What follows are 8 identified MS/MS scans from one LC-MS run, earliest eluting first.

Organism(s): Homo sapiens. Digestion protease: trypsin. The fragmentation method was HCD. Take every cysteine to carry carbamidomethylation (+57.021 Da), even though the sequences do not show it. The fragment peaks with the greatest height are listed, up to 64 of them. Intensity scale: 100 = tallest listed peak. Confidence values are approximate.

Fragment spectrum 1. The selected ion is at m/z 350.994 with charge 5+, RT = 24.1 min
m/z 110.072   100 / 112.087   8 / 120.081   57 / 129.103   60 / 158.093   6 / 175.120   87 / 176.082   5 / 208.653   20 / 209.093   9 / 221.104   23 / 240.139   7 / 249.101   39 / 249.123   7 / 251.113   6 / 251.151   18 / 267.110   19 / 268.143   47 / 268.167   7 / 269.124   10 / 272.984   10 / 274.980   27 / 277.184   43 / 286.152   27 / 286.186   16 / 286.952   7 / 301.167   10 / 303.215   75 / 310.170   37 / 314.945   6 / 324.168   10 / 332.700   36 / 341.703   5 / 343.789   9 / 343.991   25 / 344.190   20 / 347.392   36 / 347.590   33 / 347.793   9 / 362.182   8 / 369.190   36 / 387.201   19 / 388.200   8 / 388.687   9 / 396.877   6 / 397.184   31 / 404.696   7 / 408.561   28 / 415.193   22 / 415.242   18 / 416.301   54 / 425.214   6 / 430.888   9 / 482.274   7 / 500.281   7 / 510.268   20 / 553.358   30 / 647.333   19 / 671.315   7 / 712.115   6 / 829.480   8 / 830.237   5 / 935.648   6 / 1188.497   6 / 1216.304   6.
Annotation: y_1 +R 175.120, y_2 +K 303.215, y_3 +L 416.301, y_3²⁺ 208.653, y_4 +H 553.358, y_4²⁺ 277.184, y_5²⁺ +E 341.703, y_6 +F 829.480, y_6²⁺ 415.242, y_9³⁺ +HEK 408.561, b_2 +ER 286.152, b_3 +E 415.193, y_1-NH3 158.093, y_2-NH3 286.186, y_5-H2O²⁺ 332.700, b_2-H2O 268.143, b_2-NH3 269.124, b_3-H2O 397.184, b_4-H2O 510.268, b_5-H2O 647.333, b_5-H2O²⁺ 324.168, b_6-H2O²⁺ 388.687, a_3 387.201, precursor-H2O⁵⁺ 347.392, precursor-NH3⁵⁺ 347.590, int(HE-H2O) 249.101, int(LH) 251.151, int(HE) 267.110, immonium H 110.072, immonium R-NH3 112.087, immonium F 120.081, precursor-NH3⁵⁺ M+1 347.793
Peptide candidates:
- ERELHEKFEHLKR: 99%
Monoisotopic mass: 1749.9275 Da

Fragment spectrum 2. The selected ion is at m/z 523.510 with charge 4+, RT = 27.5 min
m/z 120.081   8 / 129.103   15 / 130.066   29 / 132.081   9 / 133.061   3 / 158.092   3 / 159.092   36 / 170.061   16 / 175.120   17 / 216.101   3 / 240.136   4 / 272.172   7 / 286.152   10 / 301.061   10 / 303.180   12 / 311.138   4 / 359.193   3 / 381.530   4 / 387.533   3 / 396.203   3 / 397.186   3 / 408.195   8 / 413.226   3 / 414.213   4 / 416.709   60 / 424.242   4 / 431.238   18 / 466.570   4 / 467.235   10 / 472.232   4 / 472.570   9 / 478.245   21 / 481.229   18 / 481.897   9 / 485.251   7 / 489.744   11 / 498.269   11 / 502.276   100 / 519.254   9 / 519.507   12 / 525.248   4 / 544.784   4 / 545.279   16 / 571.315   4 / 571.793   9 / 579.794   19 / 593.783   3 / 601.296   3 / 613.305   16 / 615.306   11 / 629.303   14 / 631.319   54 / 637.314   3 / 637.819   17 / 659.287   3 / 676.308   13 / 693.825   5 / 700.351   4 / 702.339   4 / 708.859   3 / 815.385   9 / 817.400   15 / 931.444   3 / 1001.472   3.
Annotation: y_1 +R 175.120, y_2 +Q 303.180, y_3 +Q 431.238, y_4 +A 502.276, y_5 +E 631.319, y_6 +W 817.400, y_7 +N 931.444, b_5²⁺ 359.193, b_6²⁺ +D 416.709, b_7²⁺ +E 481.229, b_8²⁺ +K 545.279, b_9³⁺ +A 387.533, b_10²⁺ +N 637.819, y_1-NH3 158.092, y_2-NH3 286.152, y_3-H2O 413.226, y_3-NH3 414.213, y_4-NH3 485.251, y_5-H2O 613.305, b_3-NH3 424.242, b_4-NH3 571.315, b_5-NH3 700.351, b_6-NH3 815.385, b_6-NH3²⁺ 408.195, b_9-H2O²⁺ 571.793, b_10-NH3²⁺ 629.303, precursor-NH3⁴⁺ 519.254, immonium F 120.081, immonium W 159.092, precursor-NH3⁴⁺ M+1 519.507
Peptide candidates:
- RRQFEDEKANWEAQQR: 99%
Monoisotopic mass: 2090.0042 Da

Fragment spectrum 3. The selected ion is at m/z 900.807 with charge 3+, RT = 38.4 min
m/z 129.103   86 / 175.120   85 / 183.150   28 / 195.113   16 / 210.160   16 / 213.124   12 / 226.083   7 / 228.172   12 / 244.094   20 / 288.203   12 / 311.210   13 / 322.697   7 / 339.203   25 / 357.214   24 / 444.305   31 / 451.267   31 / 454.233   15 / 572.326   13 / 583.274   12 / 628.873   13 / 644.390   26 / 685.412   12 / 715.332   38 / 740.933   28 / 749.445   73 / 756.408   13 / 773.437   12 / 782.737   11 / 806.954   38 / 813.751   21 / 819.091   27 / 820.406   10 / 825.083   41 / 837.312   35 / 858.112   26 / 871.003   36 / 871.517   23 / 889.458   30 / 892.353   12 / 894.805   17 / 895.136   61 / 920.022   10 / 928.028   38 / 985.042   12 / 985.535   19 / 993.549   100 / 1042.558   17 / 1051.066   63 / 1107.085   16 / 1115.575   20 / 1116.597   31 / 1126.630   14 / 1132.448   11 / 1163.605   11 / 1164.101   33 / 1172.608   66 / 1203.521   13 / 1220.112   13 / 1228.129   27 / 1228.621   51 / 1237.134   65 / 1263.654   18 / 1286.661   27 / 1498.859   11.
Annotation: y_1 +R 175.120, y_3 +LR 444.305, y_5 +AE 644.390, y_5²⁺ 322.697, y_6 +E 773.437, y_7²⁺ +K 451.267, y_9²⁺ +LE 572.326, y_10²⁺ +L 628.873, y_11²⁺ +I 685.412, y_12²⁺ +Q 749.445, y_13²⁺ +D 806.954, y_14²⁺ +K 871.003, y_15²⁺ +N 928.028, y_16²⁺ +M 993.549, y_17²⁺ +D 1051.066, y_18²⁺ +E 1115.575, y_19²⁺ +N 1172.608, y_20²⁺ +E 1237.134, y_20³⁺ 825.083, y_21²⁺ +V 1286.661, y_21³⁺ 858.112, b_2 +KV 228.172, b_3 +E 357.214, b_6 +NED 715.332, b_10 1203.521, b_21²⁺ 1263.654, y_6-NH3 756.408, y_9-NH3 1126.630, y_12-NH3²⁺ 740.933, y_16-NH3²⁺ 985.042, y_17-NH3²⁺ 1042.558, y_18-NH3²⁺ 1107.085, y_19-H2O²⁺ 1163.605, y_19-NH3²⁺ 1164.101, y_20-H2O²⁺ 1228.129, y_20-NH3²⁺ 1228.621, b_2-H2O 210.160, b_3-H2O 339.203, b_4-NH3 454.233, b_5-NH3 583.274, precursor-H2O³⁺ 894.805, precursor-NH3³⁺ 895.136, int(EN-H2O) 226.083, int(EN) 244.094, y_16-NH3²⁺ M+1 985.535
Peptide candidates:
- KVENEDMNKDQILLEKEAELRR: 99%
Monoisotopic mass: 2699.3912 Da

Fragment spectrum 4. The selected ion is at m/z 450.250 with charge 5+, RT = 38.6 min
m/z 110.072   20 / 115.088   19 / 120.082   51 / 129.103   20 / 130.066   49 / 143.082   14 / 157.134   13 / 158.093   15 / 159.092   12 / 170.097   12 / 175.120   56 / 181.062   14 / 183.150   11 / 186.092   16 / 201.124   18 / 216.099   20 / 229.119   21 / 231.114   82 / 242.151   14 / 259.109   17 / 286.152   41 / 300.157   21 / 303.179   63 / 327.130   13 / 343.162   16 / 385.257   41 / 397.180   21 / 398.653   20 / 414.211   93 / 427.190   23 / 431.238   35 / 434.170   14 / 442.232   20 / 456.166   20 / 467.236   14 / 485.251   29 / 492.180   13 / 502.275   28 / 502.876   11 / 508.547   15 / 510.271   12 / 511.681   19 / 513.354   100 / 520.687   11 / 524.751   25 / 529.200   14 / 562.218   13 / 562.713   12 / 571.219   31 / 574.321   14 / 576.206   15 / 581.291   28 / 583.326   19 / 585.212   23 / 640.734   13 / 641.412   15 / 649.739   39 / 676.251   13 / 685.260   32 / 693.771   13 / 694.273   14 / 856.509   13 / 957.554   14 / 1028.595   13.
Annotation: y_4 513.354, y_5 +Q 641.412, y_7 +SQ 856.509, y_8 +T 957.554, y_9 +A 1028.595, y_10²⁺ +H 583.326, b_2 +AA 143.082, b_3 +V 242.151, b_5 +EA 442.232, y_1-H2O 129.103, y_10-H2O²⁺ 574.321, a_2 115.088, immonium H 110.072
Peptide candidates:
- AAVEALQSQALHATSQQPLRK: 90%
Monoisotopic mass: 2246.2131 Da

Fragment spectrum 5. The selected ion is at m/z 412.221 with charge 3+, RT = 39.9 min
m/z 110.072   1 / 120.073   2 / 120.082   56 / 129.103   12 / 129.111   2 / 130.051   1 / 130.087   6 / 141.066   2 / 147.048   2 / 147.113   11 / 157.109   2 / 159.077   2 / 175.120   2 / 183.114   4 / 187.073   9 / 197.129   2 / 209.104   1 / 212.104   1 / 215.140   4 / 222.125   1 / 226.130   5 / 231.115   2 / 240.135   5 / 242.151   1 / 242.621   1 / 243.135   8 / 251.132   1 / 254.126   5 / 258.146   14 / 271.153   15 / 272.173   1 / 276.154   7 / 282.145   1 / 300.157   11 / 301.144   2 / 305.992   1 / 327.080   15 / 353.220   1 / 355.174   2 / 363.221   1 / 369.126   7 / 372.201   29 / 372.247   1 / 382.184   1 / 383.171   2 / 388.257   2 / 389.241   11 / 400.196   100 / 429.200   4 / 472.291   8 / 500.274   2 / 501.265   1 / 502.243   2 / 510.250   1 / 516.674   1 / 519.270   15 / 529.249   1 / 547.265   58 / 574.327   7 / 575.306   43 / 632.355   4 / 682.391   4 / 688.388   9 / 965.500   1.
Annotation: y_1 +K 147.113, y_2 +Q[Deamidated] 276.154, y_3 +L 389.241, y_5 +GE 575.306, y_6 +L 688.388, b_2 +RN 271.153, b_3 +E 400.196, b_4 +F 547.265, y_1-H2O 129.103, y_1-NH3 130.087, y_2-H2O 258.146, y_4-H2O 500.274, y_4-NH3²⁺ 251.132, b_2-NH3 254.126, b_3-H2O 382.184, b_3-NH3 383.171, b_4-H2O 529.249, a_3 372.201, a_4 519.270, int(GE-CO) 159.077, int(GE) 187.073, int(EL-CO) 215.140, int(EL) 243.135, int(LGE-H2O) 282.145, int(LGE) 300.157, int(GELQ[Deamidated]) 429.200, immonium F 120.082
Peptide candidates:
- RNEFLGELQ[Deamidated]K: 99%
Monoisotopic mass: 1233.6354 Da

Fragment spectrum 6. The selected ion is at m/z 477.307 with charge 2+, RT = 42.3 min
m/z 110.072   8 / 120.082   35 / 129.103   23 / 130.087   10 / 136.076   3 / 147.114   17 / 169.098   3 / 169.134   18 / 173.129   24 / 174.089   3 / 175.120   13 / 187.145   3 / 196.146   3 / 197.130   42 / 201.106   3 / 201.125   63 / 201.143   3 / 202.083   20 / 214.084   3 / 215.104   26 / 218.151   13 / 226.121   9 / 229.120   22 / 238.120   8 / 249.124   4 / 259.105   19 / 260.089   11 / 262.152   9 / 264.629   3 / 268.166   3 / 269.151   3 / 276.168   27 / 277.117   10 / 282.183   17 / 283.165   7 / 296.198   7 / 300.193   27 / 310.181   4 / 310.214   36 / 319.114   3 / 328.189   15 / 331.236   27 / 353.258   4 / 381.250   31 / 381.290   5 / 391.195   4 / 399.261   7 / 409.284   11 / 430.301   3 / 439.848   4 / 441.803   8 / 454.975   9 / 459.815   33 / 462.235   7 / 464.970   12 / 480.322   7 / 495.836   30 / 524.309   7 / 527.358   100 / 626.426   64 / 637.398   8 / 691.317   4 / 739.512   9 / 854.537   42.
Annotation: y_1 +K 147.114, y_2 +A 218.151, y_3 +I 331.236, y_4 +V 430.301, y_5 +P 527.358, y_6 +V 626.426, y_7 +I 739.512, y_8 +N[Deamidated] 854.537, b_2 +VN[Deamidated] 215.104, b_3 +I 328.189, b_5 +VP 524.309, y_1-H2O 129.103, y_1-NH3 130.087, y_2-NH3 201.125, b_3-H2O 310.181, a_3 300.193, int(VP-CO) 169.134, int(VP) 197.130, int(N[Deamidated]I) 229.120, int(VPV) 296.198, int(IVP) 310.214, int(PVIA) 381.250, int(IVPV) 409.284
Peptide candidates:
- VN[Deamidated]IVPVIAK: 99%
Monoisotopic mass: 952.5957 Da

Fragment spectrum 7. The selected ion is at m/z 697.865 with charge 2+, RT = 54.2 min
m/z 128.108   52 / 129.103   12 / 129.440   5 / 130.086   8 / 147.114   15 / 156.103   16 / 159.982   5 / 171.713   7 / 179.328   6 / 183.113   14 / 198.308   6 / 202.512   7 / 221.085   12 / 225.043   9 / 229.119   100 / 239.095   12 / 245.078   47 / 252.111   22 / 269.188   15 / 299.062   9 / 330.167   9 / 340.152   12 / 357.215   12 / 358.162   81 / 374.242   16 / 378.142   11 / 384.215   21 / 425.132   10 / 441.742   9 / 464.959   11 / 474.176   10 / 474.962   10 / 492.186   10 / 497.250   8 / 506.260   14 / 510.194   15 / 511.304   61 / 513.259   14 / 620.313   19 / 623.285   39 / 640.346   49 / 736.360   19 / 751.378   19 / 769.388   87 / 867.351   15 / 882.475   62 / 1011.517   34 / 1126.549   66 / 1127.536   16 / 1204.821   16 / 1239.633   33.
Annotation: y_1 +K 147.114, y_3 +NI 374.242, y_4 +H 511.304, y_5 +E 640.346, y_6 +E 769.388, y_7 +I 882.475, y_7²⁺ 441.742, y_8 +E 1011.517, y_8²⁺ 506.260, y_9 +D 1126.549, y_10 +L 1239.633, y_10²⁺ 620.313, b_1 +[Acetyl]-I 156.103, b_2 +L 269.188, b_3 +D 384.215, b_4 +E 513.259, y_1-H2O 129.103, y_1-NH3 130.086, y_3-NH3 357.215, y_6-H2O 751.378, a_1 128.108, int(LD) 229.119, int(DE) 245.078, int(HN) 252.111, int(LDE-H2O) 340.152, int(LDE) 358.162
Peptide candidates:
- [Acetyl]-ILDEIEEHNIK: 99%
Monoisotopic mass: 1393.7089 Da

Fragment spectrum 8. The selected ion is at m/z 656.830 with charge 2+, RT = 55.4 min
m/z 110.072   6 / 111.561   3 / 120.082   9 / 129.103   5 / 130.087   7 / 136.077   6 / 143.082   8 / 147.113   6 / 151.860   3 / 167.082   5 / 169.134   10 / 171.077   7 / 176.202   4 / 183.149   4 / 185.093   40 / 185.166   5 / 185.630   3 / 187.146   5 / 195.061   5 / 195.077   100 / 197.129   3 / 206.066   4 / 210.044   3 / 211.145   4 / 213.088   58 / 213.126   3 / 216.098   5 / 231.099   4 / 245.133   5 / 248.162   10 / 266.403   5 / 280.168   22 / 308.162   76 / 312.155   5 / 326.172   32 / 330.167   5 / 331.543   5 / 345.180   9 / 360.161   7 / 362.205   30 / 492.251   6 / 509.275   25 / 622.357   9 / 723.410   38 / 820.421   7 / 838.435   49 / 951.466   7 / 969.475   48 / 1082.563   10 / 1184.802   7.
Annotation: y_1 +K 147.113, y_2 +T 248.162, y_3 +N 362.205, y_4 +F 509.275, y_5 +L 622.357, y_6 +T 723.410, y_7 +D 838.435, y_8 +M 969.475, y_9 +L 1082.563, b_2 +[Acetyl]-ST 231.099, y_1-H2O 129.103, y_1-NH3 130.087, y_3-NH3 345.180, y_4-NH3 492.251, y_7-H2O 820.421, b_2-H2O 213.088, b_3-H2O 326.172, int(NT) 216.098, int(LM) 245.133, int(DTL-H2O) 312.155, int(DTL) 330.167, int(LMD) 360.161, immonium F 120.082
Peptide candidates:
- [Acetyl]-STLMDTLFNTK: 99%
Monoisotopic mass: 1311.6381 Da